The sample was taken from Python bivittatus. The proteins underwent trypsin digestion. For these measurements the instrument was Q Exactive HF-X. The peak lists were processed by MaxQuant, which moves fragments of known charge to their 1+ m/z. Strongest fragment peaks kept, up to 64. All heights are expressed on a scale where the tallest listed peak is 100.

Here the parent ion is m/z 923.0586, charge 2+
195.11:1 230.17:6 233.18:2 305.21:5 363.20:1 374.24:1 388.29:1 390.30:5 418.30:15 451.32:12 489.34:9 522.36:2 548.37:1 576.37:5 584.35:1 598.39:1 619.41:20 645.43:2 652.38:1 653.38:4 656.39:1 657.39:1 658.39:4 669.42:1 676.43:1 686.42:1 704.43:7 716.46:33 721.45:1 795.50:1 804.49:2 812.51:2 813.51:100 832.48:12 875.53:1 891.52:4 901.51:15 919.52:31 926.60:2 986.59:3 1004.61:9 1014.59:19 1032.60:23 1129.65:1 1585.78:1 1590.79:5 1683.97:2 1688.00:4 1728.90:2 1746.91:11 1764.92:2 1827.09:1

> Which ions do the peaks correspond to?
451.32 → y1 +K[+304.2071]
522.36 → y2 +A
619.41 → y3 +P
716.46 → y4 +P
813.51 → y5 +P
926.60 → y6 +I
418.30 → b1 +[+304.2071]-I
489.34 → b2 +A
576.37 → b3 +S
704.43 → b4 +Q
832.48 → b5 +Q
919.52 → b6 +S
1032.60 → b7 +I
1129.65 → b8 +P
686.42 → b4-H2O
901.51 → b6-H2O
1014.59 → b7-H2O
390.30 → a1
548.37 → a3
676.43 → a4
804.49 → a5
891.52 → a6
1004.61 → a7
195.11 → int PP
363.20 → int PPPA
305.21 → whole tag

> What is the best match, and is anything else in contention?
[+304.2071]-IASQQSIPPPAK[+304.2071]
Certainty: 99%

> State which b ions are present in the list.
b1, b2, b3, b4, b5, b6, b7 and b8.